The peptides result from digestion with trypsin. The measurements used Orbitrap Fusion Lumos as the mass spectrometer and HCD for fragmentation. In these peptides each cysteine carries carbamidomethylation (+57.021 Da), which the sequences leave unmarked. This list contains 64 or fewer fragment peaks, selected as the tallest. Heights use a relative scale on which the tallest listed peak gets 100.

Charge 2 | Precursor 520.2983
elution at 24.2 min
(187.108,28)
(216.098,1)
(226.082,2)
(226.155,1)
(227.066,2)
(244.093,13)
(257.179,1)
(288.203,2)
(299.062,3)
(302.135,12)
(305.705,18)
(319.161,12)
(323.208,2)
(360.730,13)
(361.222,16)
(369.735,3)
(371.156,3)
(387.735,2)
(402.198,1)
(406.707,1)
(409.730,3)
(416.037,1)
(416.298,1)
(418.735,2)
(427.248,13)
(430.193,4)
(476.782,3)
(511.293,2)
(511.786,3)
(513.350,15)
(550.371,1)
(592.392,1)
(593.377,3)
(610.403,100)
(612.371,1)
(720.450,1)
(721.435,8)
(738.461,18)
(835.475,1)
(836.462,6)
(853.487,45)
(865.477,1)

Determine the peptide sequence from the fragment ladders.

The precursor at m/z 520.2983 with charge 2+ has a neutral mass of 1038.582 Da.

The y series goes from the C-terminus, and its starting value is water plus a proton (19.018):
y2 288.203: +269.185 = a gap that may be L/I + R (this step gives no order)
y3 416.298: +128.095 = K
y4 513.350: +97.052 = P
y5 610.403: +97.053 = P
y6 738.461: +128.058 = Q
y7 853.487: +115.026 = D
From the last y ion to the intact peptide (MH+): 186.10 = a gap that may be S + V (this step gives no order)

b ladder as read from the N-terminus, with a proton (1.007) as the base:
b2 187.108: +186.101 = a gap that may be S + V (this step gives no order)
b3 302.135: +115.027 = D
b4 430.193: +128.058 = Q
b(n) 865.477: +435.284 = a gap that this step does not resolve
From the final b ion to the full peptide (MH+, water subtracted): 156.10 = R

Across the two ladders, b 865.477 to the complement of y 288.203: 113.08 = L/I

These singly charged ions give only part of the sequence: [186.101]DQPPKLR. I and L are not distinguished.

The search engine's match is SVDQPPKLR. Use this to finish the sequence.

186.101: SV, 186.100 by calculation
Peptide mass: 1038.582 Da (calculated).

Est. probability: 0.99
Matched peaks:
187.108	b2
216.098	int(DQ-CO)
226.155	int(PK)
244.093	int(DQ)
257.179	y4++
288.203	y2
302.135	b3
305.705	y5++
323.208	int(PPK)
361.222	y6-NH3++
369.735	y6++
402.198	a4
416.298	y3
418.735	y7-NH3++
427.248	y7++
430.193	b4
476.782	y8++
511.293	precursor-H2O++
511.786	precursor-NH3++
513.350	y4
593.377	y5-NH3
610.403	y5
721.435	y6-NH3
738.461	y6
835.475	y7-H2O
836.462	y7-NH3
853.487	y7
865.477	b8